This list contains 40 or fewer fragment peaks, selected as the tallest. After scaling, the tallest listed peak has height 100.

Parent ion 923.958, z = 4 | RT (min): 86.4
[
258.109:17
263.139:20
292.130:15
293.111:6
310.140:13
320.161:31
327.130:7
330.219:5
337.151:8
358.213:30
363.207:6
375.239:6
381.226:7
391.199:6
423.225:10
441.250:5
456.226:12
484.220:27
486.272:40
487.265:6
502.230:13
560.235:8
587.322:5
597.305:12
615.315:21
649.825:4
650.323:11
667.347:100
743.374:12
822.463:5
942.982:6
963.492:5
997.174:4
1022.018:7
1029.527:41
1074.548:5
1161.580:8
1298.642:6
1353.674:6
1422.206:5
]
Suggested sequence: VYGASEPPSYDLSK[+57.0215]VSAPVNLYHSHDAWLAHPK
Assignment confidence: long shot, 30%
Runners-up: something else, likely, 70%
Measured neutral mass: 3691.803 Da
Peak identities:
- b2+, 263.139
- YGA internal, 292.130
- b3+, 320.161
- a4+, 363.207
- y3+, 381.226
- b4+, 391.199
- PPSYD internal, 560.235
- PVNLY internal, 587.322
- y11++, 649.825
- y7+, 822.463
- y16++, 942.982
- y26+++, 997.174
- y18++, 1022.018
- y27+++, 1029.527
- y9+, 1074.548
- y10+, 1161.580
- y11+, 1298.642

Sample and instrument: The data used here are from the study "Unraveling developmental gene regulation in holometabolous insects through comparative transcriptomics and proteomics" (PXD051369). This sample is of Bombyx mori origin. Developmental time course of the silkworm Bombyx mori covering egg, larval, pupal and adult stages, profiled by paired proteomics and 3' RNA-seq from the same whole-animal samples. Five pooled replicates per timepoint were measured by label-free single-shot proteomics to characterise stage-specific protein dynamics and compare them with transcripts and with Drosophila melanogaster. Recorded for this sample: material: whole animal; time: egg, freshly laid (white); stage: egg. Cleavage enzyme: trypsin. Setup: Orbitrap Exploris 480, HCD.